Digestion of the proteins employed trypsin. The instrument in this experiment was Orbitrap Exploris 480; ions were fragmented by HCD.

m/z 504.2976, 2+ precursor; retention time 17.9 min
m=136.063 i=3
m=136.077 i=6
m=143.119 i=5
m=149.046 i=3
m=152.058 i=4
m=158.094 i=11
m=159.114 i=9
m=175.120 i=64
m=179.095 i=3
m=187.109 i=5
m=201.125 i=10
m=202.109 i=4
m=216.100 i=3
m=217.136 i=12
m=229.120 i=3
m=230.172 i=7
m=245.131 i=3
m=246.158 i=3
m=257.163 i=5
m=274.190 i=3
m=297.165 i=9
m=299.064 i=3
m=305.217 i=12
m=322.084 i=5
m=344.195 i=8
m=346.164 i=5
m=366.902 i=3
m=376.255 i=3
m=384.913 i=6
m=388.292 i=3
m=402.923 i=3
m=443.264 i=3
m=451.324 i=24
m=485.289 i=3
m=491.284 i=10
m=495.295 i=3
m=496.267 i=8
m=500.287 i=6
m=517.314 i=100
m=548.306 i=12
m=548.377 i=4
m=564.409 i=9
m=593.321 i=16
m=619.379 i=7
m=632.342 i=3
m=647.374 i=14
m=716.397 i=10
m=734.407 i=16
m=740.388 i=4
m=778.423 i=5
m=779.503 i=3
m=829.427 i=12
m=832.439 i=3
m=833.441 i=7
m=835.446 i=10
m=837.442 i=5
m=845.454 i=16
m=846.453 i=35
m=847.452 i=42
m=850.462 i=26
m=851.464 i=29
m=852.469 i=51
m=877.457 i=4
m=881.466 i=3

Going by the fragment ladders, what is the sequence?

The neutral mass of the precursor (m/z 504.2976, 2+) is 1006.581 Da.

y ions read from the C-terminal end; the starting point is water plus a proton (19.018):
y1 175.120: +156.102 = R
y2 274.190: +99.070 = V
y 517.314: +243.124 = perhaps R + S (order unknown)
y 632.342: +115.028 = D
Gap between the last y ion and the whole peptide (MH+): 375.25 = A with the terminal +304.21

Series: b; read from: N-terminus; start: a proton (1.007):
b1 376.255: +375.248 = A with the terminal +304.21
b2 491.284: +115.029 = D
b3 548.306: +57.022 = G
b4 647.374: +99.068 = V
b5 734.407: +87.033 = S
Interval from the last b ion to the full peptide (MH+ less H2O): 255.17 = perhaps R + V (order unknown)

The peptide that matches is (tmtpro)-ADGVSVR, with a calculated mass of 1006.573 Da.

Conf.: very high
Fragment ions:
mz,ion
158.094,y1-NH3
175.120,y1
257.163,y2-NH3
274.190,y2
305.217,whole tag
344.195,y3-NH3
376.255,b1
443.264,y4-NH3
491.284,b2
495.295,parent-H2O²⁺
500.287,y5-NH3
517.314,y5
548.306,b3
619.379,a4
632.342,y6
647.374,b4
716.397,b5-H2O
734.407,b5